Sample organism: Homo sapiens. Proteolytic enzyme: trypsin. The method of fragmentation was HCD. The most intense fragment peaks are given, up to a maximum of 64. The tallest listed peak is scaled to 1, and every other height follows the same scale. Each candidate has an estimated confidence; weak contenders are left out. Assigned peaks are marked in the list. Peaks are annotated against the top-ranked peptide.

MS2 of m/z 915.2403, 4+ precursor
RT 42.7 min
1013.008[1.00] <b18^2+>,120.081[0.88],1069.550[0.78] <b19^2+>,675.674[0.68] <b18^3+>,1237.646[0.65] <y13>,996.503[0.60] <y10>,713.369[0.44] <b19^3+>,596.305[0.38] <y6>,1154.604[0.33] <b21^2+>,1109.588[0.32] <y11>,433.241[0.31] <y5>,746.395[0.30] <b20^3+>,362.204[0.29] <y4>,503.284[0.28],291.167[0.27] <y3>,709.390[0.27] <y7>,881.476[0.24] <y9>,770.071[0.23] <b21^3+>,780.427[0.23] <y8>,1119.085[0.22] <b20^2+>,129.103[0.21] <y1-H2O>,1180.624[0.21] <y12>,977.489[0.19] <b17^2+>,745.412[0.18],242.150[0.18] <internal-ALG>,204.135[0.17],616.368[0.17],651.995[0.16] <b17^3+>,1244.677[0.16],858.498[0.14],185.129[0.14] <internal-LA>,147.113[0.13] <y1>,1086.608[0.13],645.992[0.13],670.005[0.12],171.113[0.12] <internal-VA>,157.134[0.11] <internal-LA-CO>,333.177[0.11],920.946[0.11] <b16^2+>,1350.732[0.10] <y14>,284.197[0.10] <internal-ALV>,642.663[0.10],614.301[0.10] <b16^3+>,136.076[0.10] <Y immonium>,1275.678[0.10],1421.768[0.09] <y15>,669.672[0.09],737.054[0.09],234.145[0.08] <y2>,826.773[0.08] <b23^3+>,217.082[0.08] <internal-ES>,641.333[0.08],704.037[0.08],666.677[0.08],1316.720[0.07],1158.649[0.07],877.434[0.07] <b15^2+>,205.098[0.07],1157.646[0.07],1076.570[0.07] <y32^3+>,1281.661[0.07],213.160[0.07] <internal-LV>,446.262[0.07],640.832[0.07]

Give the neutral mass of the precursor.
(m/z − 1.00728) × 4 = 3656.932 Da.

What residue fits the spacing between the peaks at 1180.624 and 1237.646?
The spacing of 57.022 matches glycine (G), whose residue mass is 57.021.

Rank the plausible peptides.
(pyro)-QYRNGESVKLHLETDSLALVALGALDTALYAAGSK [near certain]

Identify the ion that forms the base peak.
For m/z 1013.008, the assignment is b18^2+: the first 18 residues (QYRNGESVKLHLETDSLA), charge 2+.

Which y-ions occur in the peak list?
y1, y2, y3, y4, y5, y6, y7, y8, y9, y10, y11, y12, y13, y14, y15 and y32.

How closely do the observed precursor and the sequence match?
The m/z calculates to 915.2335, so the error is +7.4 ppm.

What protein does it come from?
Complement C4-A (C4A, P0C0L4), residues 580 to 614 (not unique: other genes encoding it, 1).